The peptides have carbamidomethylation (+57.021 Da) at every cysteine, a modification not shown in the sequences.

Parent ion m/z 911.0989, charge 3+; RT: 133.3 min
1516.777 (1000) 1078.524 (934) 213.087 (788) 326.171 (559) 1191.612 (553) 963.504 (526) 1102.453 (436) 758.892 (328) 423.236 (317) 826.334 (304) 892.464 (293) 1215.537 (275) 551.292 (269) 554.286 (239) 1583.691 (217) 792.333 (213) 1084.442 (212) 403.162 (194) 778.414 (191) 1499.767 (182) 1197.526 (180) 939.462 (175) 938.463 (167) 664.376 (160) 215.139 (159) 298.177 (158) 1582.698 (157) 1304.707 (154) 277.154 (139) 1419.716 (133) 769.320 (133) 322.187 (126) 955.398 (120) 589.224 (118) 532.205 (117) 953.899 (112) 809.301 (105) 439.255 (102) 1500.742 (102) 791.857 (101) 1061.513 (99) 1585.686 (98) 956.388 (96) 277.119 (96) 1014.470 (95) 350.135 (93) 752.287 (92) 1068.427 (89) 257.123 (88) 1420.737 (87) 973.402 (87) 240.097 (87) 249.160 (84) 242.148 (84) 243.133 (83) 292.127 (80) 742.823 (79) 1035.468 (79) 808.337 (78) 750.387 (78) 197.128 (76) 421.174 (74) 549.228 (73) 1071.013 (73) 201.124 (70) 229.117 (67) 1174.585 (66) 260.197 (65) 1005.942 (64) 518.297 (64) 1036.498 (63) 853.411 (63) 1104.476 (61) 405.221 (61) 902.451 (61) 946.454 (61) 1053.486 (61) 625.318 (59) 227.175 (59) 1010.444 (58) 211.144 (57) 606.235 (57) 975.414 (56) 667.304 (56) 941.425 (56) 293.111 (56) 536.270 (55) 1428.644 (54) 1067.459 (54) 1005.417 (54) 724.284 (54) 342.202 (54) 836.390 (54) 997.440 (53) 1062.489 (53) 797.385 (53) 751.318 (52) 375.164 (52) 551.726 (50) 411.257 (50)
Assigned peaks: y_2 322.187; y_3 423.236; y_4 551.292; y_5 664.376; y_6 778.414; y_7 892.464; y_8 963.504; y_9 1078.524; y_10 1191.612; y_11 1304.707; y_12 1419.716; y_13 1516.777; y_13^2 758.892; b_2 257.123; b_4 549.228; b_6 769.320; b_7 826.334; b_8 973.402; b_9 1102.453; b_10 1215.537; y_3-H2O 405.221; y_9-NH3 1061.513; y_10-NH3 1174.585; y_13-NH3 1499.767; y_13-NH3^2 750.387; b_2-NH3 240.097; b_3-NH3 403.162; b_4-NH3 532.205; b_5-NH3 589.224; b_6-H2O 751.318; b_6-NH3 752.287; b_7-H2O 808.337; b_7-NH3 809.301; b_8-H2O 955.398; b_8-NH3 956.388; b_9-H2O 1084.442; b_10-H2O 1197.526; int DI-CO 201.124; int IP 211.144; int PD 213.087; int EI-CO 215.139; int IL 227.175; int DI 229.117; int LQ 242.148; int EI 243.133; int FE 277.119; int QY 292.127; int YE 293.111; int IPD 326.171; int DIL 342.202; int YEG 350.135; int QYE 421.174; int IPDI 439.255; int PDILD 554.286; int PDILDA 625.318
Candidate peptides:
1. QQYEGYGFEIPDILDANNLQTFR: 99%
Modifications: none | Formula: C123H179N31O40 | Calculated monoisotopic mass: 2730.2926 Da | Error: -6.5 ppm | Matched intensity: 75% | Backbone bonds with an ion: 18 of 22 | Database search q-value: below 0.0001 | From protein: Translation machinery-associated protein 16 (Tma16, A0A061IN09) | Position in protein: 160-182 | Species: Cricetulus griseus | Measured neutral mass: 2730.275 Da | Order taken from the database: Y3-E4, G5-Y6, F22-R23

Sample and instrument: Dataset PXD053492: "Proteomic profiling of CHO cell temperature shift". Organism(s): Cricetulus griseus. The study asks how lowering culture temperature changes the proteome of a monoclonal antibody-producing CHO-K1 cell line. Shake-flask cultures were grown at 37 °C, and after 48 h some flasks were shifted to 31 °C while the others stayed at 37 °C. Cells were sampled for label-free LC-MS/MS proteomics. Experimental condition: strain: CHO-K1 (monoclonal antibody producing); material: cells; medium: SFM-II; treatment: 37 °C (no shift). Protease for the digest: trypsin. The spectra come from Orbitrap Eclipse, and fragmentation was by HCD.